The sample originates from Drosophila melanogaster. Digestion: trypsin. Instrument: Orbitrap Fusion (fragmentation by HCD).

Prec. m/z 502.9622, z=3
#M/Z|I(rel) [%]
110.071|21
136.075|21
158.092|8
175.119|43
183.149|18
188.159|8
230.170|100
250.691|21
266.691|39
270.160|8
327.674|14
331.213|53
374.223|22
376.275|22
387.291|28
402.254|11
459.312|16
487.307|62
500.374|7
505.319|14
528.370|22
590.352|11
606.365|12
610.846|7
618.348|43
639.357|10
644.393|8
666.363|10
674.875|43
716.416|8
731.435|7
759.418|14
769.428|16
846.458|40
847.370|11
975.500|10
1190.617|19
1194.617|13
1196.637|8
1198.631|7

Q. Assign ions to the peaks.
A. 158.092 -> y1-17; 175.119 -> y1; 230.170 -> whole tag; 266.691 -> y2^2+; 331.213 -> y3^2+; 374.223 -> b2; 459.312 -> a3; 487.307 -> b3; 590.352 -> a4; 610.846 -> y8^2+; 618.348 -> b4; 644.393 -> y3-17; 731.435 -> b5; 759.418 -> y4-17; 846.458 -> b6; 975.500 -> b7

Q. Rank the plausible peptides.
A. (tmt)-GSLMIDEK(tmt)R
Reliability: 99%

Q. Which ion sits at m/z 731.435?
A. Ion: b5. m/z: 731.435. Corresponds to the first 5 residues (GSLMI), charge 1+.

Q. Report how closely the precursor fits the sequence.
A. m/z (calc) = 502.9620; error = +0.4 ppm.